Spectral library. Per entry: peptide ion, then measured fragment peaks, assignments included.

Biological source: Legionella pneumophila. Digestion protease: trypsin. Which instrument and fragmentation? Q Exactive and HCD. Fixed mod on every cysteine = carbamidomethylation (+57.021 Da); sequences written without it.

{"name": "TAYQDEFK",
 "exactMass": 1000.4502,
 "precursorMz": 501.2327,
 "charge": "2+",
 "peakList": [[100.076, 2], [101.071, 13, "immonium Q"], [102.055, 1, "immonium E"], [104.053, 2], [110.072, 2], [120.081, 5, "immonium F"], [127.087, 2], [129.066, 2], [129.102, 9, "y1-H2O"], [130.050, 1], [130.086, 4, "y1-NH3"], [131.118, 1], [136.076, 54, "immonium Y"], [145.097, 100, "a2"], [147.044, 3], [147.076, 2], [147.113, 10, "y1"], [155.081, 1, "b2-H2O"], [157.134, 2], [172.116, 4], [173.092, 39, "b2"], [181.097, 6], [185.128, 2], [207.113, 6, "internal AY-CO"], [212.519, 10], [217.137, 8], [235.107, 1, "internal AY"], [242.150, 1], [244.093, 3, "internal QD"], [245.077, 3, "internal DE"], [245.132, 2], [275.103, 2], [276.170, 2, "y2-H2O"], [289.162, 2], [291.133, 2], [292.129, 13, "internal YQ"], [294.181, 21, "y2"], [302.366, 7], [318.145, 2, "b3-H2O"], [356.109, 1], [373.135, 4, "internal QDE"], [390.130, 1], [392.145, 3, "internal DEF"], [405.213, 7, "y3-H2O"], [406.677, 1, "y6-NH3++"], [407.156, 6, "internal YQD"], [415.190, 2, "y6++"], [423.224, 7, "y3"], [451.182, 2], [508.204, 1], [520.204, 2, "internal QDEF"], [520.239, 1, "y4-H2O"], [536.199, 7, "internal YQDE"], [538.251, 21, "y4"], [629.286, 1], [635.256, 1], [638.245, 1], [648.299, 5, "y5-H2O"], [649.282, 15, "y5-NH3"], [655.272, 3], [666.309, 19, "y5"], [683.268, 2], [764.299, 3], [794.335, 3], [811.364, 1, "y6-H2O"], [829.373, 64, "y6"], [900.410, 13, "y7"], [901.360, 1]]}
Assignment confidence: 99%

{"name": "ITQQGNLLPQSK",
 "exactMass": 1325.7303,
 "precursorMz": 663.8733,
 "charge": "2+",
 "peakList": [[101.071, 13, "immonium Q"], [119.082, 5], [120.081, 4], [129.102, 3, "y1-H2O"], [130.086, 2, "y1-NH3"], [136.076, 2], [142.123, 4], [145.097, 1], [146.092, 3], [147.113, 3, "y1"], [173.092, 2], [187.144, 12, "a2"], [195.076, 4], [197.128, 6, "b2-H2O"], [212.103, 4, "internal TQ-H2O"], [212.670, 8], [212.676, 2], [215.139, 6, "b2"], [216.134, 2, "y2-H2O"], [221.092, 9], [226.118, 11, "internal PQ"], [230.113, 46, "internal TQ"], [234.145, 11, "y2"], [235.144, 1], [239.114, 2], [240.098, 7], [257.124, 5, "internal QQ"], [278.113, 11], [285.155, 3, "internal GNL"], [287.135, 1], [302.367, 5], [313.150, 7, "internal PQS"], [325.187, 8, "b3-H2O"], [329.182, 14], [331.161, 1], [335.135, 7], [343.197, 2, "b3"], [345.177, 1, "y3-NH3"], [351.166, 2], [357.249, 2], [358.172, 3, "internal TQQ"], [360.224, 3], [362.203, 3, "y3"], [368.193, 3], [369.176, 1], [372.187, 1], [386.203, 3], [396.187, 3], [398.239, 2, "internal GNLL"], [408.187, 2], [411.162, 3], [413.214, 2, "internal QGNL"], [424.219, 3], [434.203, 27], [441.245, 5, "y4-H2O"], [443.225, 3], [459.256, 100, "y4"], [471.256, 2, "b4"], [481.277, 1], [507.220, 2], [509.272, 2], [512.210, 2], [524.246, 12], [539.286, 2], [547.801, 12, "y10-H2O++"], [554.329, 2, "y5-H2O"], [572.340, 15, "y5"], [577.331, 1], [592.308, 2], [624.310, 2, "b6-H2O"], [625.295, 2, "b6-NH3"], [636.347, 2], [637.330, 2], [642.321, 2, "b6"], [645.299, 2], [685.424, 5, "y6"], [692.358, 2], [693.359, 2], [710.383, 2], [720.367, 2], [721.352, 1], [737.392, 2, "b7-H2O"], [738.377, 4, "b7-NH3"], [755.404, 3, "b7"], [763.395, 1], [764.396, 2], [799.467, 5, "y7"], [823.464, 1], [833.450, 2], [851.462, 1, "b8-NH3"], [856.488, 21, "y8"], [892.455, 1], [966.534, 2, "y9-H2O"], [967.520, 8, "y9-NH3"], [984.548, 12, "y9"], [1006.498, 1], [1065.605, 1], [1095.580, 5, "y10-NH3"], [1112.605, 4, "y10"], [1213.651, 1, "y11"]]}
Assignment confidence: 99%

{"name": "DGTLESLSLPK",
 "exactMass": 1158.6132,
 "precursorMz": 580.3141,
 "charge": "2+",
 "peakList": [[101.071, 3], [102.055, 2, "immonium E"], [110.072, 6], [120.081, 11], [129.102, 27, "y1-H2O"], [130.086, 6, "y1-NH3"], [132.102, 1], [136.076, 7], [143.118, 2], [145.061, 4, "a2"], [147.113, 17, "y1"], [159.092, 3], [166.086, 4], [169.133, 12], [173.056, 11, "b2"], [173.128, 4, "internal SL-CO"], [175.119, 3], [183.113, 1, "internal SL-H2O"], [185.128, 3], [185.165, 3], [187.144, 19, "internal TL-CO"], [189.087, 2], [197.128, 11, "internal TL-H2O"], [199.071, 1], [199.180, 6], [201.123, 7, "internal SL"], [203.085, 1], [210.087, 12], [213.160, 4], [213.740, 10], [213.747, 2], [213.751, 3], [213.755, 2], [214.118, 2], [215.139, 15, "internal TL"], [226.155, 17, "y2-H2O"], [227.175, 5], [228.098, 29], [229.082, 4], [235.107, 3], [238.082, 4], [242.150, 2], [243.134, 10, "internal LE"], [244.165, 100, "y2"], [246.108, 15, "a3"], [254.150, 3], [256.092, 39, "b3-H2O"], [263.139, 11], [270.144, 4, "internal SLS-H2O"], [274.103, 51, "b3"], [280.129, 3], [288.155, 3, "internal SLS"], [302.362, 9], [312.155, 4, "internal LES-H2O"], [323.171, 8], [326.171, 3], [330.165, 4, "internal LES"], [341.182, 19], [351.165, 3], [354.165, 1], [357.249, 10, "y3"], [367.124, 3], [369.176, 11, "b4-H2O"], [381.177, 7], [383.228, 4], [385.135, 1], [387.187, 3, "b4"], [392.166, 2], [399.187, 6], [413.239, 4], [417.197, 3, "internal ESLS"], [438.198, 2], [444.282, 14, "y4"], [484.276, 3], [485.283, 4, "y9-H2O++"], [494.260, 8], [498.219, 6, "b5-H2O"], [512.272, 5], [516.229, 1, "b5"], [530.282, 4], [541.346, 4], [549.295, 3], [551.282, 2], [557.366, 8, "y5"], [571.309, 1, "precursor-H2O++"], [585.250, 3, "b6-H2O"], [625.353, 2], [643.366, 1], [644.397, 53, "y6"], [646.314, 2], [680.325, 3], [699.414, 2], [755.429, 12, "y7-H2O"], [755.466, 4], [767.358, 4], [773.440, 82, "y7"], [785.367, 2, "b8-H2O"], [842.434, 4], [886.524, 35, "y8"], [987.572, 2, "y9"]]}
Assignment confidence: 99%

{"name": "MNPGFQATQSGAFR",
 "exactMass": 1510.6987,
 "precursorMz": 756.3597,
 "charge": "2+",
 "peakList": [[101.072, 3, "immonium Q"], [104.053, 17, "immonium M"], [110.061, 2], [110.072, 2], [120.081, 9, "immonium F"], [126.055, 3], [127.087, 3, "internal PG-CO"], [129.103, 3], [136.076, 3], [138.055, 6], [147.113, 2], [152.071, 1], [155.082, 18, "internal PG"], [165.103, 1], [168.066, 1], [171.150, 1], [172.108, 1], [175.119, 6, "y1"], [177.103, 2], [186.088, 1], [201.070, 8], [204.087, 2], [212.103, 2, "internal NP"], [214.345, 2], [218.096, 2, "a2"], [221.092, 2], [229.064, 6, "b2-NH3"], [246.091, 18, "b2"], [249.160, 3], [256.166, 2], [269.125, 2, "internal NPG"], [274.155, 6], [276.135, 4, "internal FQ"], [279.134, 3], [302.150, 13, "internal PGF"], [302.363, 2], [316.151, 3], [319.177, 4], [322.188, 4, "y2"], [326.117, 2, "b3-NH3"], [333.156, 1, "internal GFQ"], [334.161, 2], [337.151, 1], [339.167, 3], [348.138, 1], [358.161, 3], [376.172, 4], [383.139, 8, "b4-NH3"], [384.156, 2], [385.188, 2], [393.225, 2, "y3"], [400.165, 3, "b4"], [402.214, 3], [416.194, 1, "internal NPGF"], [430.209, 17, "internal PGFQ"], [439.256, 1], [450.247, 7, "y4"], [456.225, 1], [473.251, 2], [474.238, 2, "y9-H2O++"], [484.220, 1], [501.246, 8, "internal PGFQA"], [502.213, 2], [519.239, 1, "a5"], [530.208, 5, "b5-NH3"], [537.279, 14, "y5"], [547.234, 2, "b5"], [556.779, 2, "y10++"], [561.247, 1], [573.325, 1], [584.283, 3], [602.294, 2, "internal PGFQAT"], [616.298, 2], [618.318, 3], [624.811, 10, "y12-H2O++"], [633.816, 100, "y12++"], [648.312, 1, "y6-NH3"], [658.266, 2, "b6-NH3"], [665.338, 12, "y6"], [675.293, 1, "b6"], [690.838, 1, "y13++"], [729.304, 2, "b7-NH3"], [730.353, 1], [739.356, 3], [747.846, 2, "precursor-NH3++"], [754.386, 2], [766.386, 31, "y7"], [819.412, 3, "y8-H2O"], [837.423, 45, "y8"], [947.470, 3, "y9-H2O"], [948.455, 5, "y9-NH3"], [952.479, 1], [965.482, 33, "y9"], [999.512, 1], [1112.551, 14, "y10"], [1152.548, 1, "y11-NH3"], [1169.572, 17, "y11"], [1235.629, 2], [1266.625, 26, "y12"], [1391.638, 4]]}
Assignment confidence: 99%

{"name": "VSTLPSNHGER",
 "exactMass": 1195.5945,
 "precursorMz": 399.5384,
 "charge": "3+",
 "peakList": [[101.071, 7], [102.055, 4, "immonium E"], [110.072, 40, "immonium H"], [111.092, 3], [116.071, 4], [120.081, 11], [129.102, 34], [130.086, 20], [136.076, 4], [138.066, 3], [141.102, 5], [143.081, 3], [143.118, 4], [147.113, 27], [157.097, 4], [159.113, 28, "a2"], [161.092, 2], [165.102, 13], [169.097, 2, "b2-H2O"], [169.134, 5], [171.076, 7], [171.113, 3], [171.149, 1], [175.015, 4], [175.086, 2], [175.119, 17, "y1"], [185.092, 5], [187.108, 15, "b2"], [187.144, 46], [189.087, 13], [193.097, 2], [193.108, 4], [197.128, 4], [200.139, 3], [203.121, 1], [215.139, 8], [218.150, 10], [221.092, 3], [223.155, 12], [226.119, 6], [238.155, 9], [244.129, 3], [248.160, 3], [251.150, 11], [252.134, 3], [266.150, 3], [269.106, 8], [270.145, 8, "b3-H2O"], [284.160, 12], [286.151, 2, "y2-H2O"], [299.135, 2, "internal PSN"], [302.361, 18], [302.371, 3], [304.674, 4], [306.646, 2, "y5++"], [312.155, 2], [330.165, 4], [345.213, 6], [350.163, 11, "y6++"], [355.154, 4], [361.182, 9, "y3"], [366.177, 4], [368.175, 8], [371.239, 3], [382.220, 2], [383.204, 4], [389.683, 4, "y7-H2O++"], [390.174, 5, "y7-NH3++"], [408.199, 3], [416.249, 5], [432.281, 4], [436.193, 2, "internal PSNH"], [449.214, 2], [455.230, 10, "y8++"], [467.225, 7], [496.752, 2, "y9-H2O++"], [497.253, 3], [498.242, 9, "y4"], [531.272, 2], [547.308, 10], [549.271, 4, "y10++"], [552.313, 3], [562.299, 4], [580.309, 5], [587.304, 2], [608.340, 4], [612.285, 12, "y5"], [614.835, 2], [622.258, 1, "internal PSNHGE"], [633.334, 3], [651.345, 3], [660.392, 7], [699.317, 25, "y6"], [705.525, 1], [709.300, 4], [736.340, 1], [778.358, 3, "y7-H2O"], [779.344, 5, "y7-NH3"], [796.369, 100, "y7"], [909.455, 5, "y8"]]}
Assignment confidence: 99%